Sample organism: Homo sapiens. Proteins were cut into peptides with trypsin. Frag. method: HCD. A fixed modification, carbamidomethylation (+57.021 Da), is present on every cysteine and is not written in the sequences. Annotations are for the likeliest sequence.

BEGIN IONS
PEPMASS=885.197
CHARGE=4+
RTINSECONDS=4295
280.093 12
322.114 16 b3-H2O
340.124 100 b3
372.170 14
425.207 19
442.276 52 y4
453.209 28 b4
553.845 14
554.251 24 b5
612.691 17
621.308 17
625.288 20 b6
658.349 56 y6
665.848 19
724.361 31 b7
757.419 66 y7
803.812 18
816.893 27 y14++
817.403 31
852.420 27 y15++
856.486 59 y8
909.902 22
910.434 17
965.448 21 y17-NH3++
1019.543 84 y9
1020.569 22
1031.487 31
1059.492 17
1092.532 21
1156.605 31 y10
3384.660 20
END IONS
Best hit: DSHLTAVGKLLDNLNQDAPDTYHYVVSEPLGR
Confidence in the match: good, 90%
Mods: none
Monoisotopic mass: 3536.7536 Da
Matched intensity: 67%